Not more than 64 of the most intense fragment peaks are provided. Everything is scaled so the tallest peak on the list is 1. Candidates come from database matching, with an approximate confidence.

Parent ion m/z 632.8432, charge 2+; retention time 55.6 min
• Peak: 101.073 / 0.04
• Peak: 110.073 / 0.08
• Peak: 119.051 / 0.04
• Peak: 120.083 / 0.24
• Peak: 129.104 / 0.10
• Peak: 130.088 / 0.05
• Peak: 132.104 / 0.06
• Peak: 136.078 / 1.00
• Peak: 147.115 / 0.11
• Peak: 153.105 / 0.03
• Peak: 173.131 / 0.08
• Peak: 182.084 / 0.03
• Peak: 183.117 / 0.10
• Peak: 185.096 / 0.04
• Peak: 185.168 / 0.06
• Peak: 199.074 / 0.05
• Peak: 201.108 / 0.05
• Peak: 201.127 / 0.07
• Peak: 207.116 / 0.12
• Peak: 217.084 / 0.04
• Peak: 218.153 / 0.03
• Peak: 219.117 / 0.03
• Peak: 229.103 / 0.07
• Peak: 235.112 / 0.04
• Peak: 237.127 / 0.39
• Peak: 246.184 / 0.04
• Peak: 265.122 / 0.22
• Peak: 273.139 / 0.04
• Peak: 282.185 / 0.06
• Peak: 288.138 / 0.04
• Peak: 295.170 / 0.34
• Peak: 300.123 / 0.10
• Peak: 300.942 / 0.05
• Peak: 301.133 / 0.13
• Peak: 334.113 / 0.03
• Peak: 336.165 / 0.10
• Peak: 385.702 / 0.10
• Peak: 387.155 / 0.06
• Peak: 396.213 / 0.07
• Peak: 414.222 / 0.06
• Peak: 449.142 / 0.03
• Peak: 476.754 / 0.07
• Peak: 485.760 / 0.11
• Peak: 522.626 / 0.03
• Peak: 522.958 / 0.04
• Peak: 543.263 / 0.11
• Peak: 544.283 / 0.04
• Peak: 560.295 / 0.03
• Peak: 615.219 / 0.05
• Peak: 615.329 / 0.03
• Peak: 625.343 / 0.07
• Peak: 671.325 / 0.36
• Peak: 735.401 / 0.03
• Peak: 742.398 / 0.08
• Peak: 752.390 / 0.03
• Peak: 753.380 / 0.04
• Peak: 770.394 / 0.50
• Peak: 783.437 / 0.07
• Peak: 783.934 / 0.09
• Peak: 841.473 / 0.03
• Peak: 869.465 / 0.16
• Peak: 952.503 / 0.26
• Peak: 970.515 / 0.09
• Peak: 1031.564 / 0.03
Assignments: imm. Q 101.073, imm. H 110.073, y1 132.104, imm. Y 136.078, internal VT-28 173.131, internal VT-18 183.117, internal VT 201.127, internal TY-28 237.127, internal TY 265.122, a2 273.139, y2 295.170, b2 301.133, b5^2+ 336.165, b6^2+ 385.702, b3 414.222, b8-18^2+ 476.754, b8^2+ 485.760, b4 543.263, b5 671.325, a6 742.398, b6-18 752.390, b6 770.394, a7 841.473, b7 869.465, b8-18 952.503, b8 970.515
Rank 1: HYLEQVVTYL
P(correct): 99%
Mods: none
Error: +17.3 ppm
Intensity explained: 68%
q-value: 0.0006
Source protein: Free methionine-(R)-sulfoxide reductase (msrC, A0A1D2K8K0)
Position in protein: 138-147
Protein's organism: Brochothrix thermosphacta

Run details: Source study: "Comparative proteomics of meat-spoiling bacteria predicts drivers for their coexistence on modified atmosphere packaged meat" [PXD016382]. Recorded for this sample: material: bacterial cells; medium: meat simulation medium; time: exponential growth phase. Proteolysis: trypsin. How were the spectra acquired? On Q Exactive HF-X, using HCD.